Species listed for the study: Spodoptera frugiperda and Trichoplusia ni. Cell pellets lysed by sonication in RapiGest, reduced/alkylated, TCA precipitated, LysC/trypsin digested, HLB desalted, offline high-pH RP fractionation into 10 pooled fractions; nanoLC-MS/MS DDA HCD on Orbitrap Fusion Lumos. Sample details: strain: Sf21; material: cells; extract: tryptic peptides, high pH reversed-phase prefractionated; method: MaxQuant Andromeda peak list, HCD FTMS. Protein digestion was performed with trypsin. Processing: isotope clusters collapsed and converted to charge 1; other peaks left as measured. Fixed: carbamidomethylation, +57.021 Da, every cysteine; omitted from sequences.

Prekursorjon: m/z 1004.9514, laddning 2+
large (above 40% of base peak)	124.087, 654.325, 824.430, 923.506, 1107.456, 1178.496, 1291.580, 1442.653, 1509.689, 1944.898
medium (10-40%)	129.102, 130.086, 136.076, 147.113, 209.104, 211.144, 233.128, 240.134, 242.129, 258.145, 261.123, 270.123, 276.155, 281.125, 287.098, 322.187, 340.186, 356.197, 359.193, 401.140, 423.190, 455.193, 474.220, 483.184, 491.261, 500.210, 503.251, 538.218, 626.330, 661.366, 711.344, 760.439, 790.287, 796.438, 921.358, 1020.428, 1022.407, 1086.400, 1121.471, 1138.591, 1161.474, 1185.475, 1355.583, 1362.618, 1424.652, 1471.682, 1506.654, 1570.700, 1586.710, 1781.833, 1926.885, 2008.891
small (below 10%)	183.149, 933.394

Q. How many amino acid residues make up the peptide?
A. Peptide length = 19 residues.

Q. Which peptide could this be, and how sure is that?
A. NGDNVFAIASSNNQCQGGR
Confidence: 0.99
Other candidates: none in contention

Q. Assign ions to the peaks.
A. 287.098 b3; 359.193 IASS internal; 401.140 b4; 483.184 b5-NH3; 500.210 b5; 933.394 y8; 1020.428 y9; 1107.456 y10; 1161.474 y11-NH3; 1178.496 y11; 1291.580 y12; 1362.618 y13; 1509.689 y14; 2008.891 prec